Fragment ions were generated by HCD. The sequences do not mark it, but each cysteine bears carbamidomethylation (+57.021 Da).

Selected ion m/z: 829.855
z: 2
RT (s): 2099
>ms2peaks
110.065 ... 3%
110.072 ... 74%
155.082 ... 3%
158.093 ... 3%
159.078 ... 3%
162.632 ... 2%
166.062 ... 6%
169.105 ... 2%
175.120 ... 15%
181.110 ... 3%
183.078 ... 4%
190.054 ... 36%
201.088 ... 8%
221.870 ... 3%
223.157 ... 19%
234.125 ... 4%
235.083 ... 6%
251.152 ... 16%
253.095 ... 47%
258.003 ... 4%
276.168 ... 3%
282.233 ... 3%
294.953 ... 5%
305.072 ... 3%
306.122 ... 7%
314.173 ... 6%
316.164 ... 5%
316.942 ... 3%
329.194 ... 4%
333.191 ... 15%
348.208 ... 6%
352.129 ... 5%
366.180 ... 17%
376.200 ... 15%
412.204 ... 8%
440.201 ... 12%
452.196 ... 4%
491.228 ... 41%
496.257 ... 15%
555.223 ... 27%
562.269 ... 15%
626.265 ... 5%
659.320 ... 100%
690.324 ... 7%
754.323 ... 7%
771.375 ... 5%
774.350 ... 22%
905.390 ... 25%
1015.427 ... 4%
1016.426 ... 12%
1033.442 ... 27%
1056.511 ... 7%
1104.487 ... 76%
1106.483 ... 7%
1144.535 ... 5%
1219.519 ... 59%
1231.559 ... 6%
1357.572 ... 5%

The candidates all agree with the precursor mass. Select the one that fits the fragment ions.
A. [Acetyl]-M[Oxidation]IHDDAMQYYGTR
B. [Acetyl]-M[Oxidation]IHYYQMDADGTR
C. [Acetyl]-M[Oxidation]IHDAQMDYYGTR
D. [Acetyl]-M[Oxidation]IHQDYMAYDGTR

C ([Acetyl]-M[Oxidation]IHDAQMDYYGTR).

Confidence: very high
Interpreted peaks: 110.072 = Imm-H | 158.093 = y1-NH3 | 159.078 = internal GT | 175.120 = y1 | 190.054 = b1 | 223.157 = internal IH-CO | 251.152 = internal IH | 253.095 = internal HD | 276.168 = y2 | 316.164 = y3-NH3 | 333.191 = y3 | 366.180 = internal IHD | 376.200 = b3-CH4SO | 412.204 = a3 | 440.201 = b3 | 491.228 = b4-CH4SO | 496.257 = y4 | 555.223 = b4 | 562.269 = b5-CH4SO | 626.265 = b5 | 659.320 = y5 | 690.324 = b6-CH4SO | 754.323 = b6 | 774.350 = y6 | 905.390 = y7 | 1015.427 = y8-H2O | 1016.426 = y8-NH3 | 1033.442 = y8 | 1104.487 = y9 | 1219.519 = y10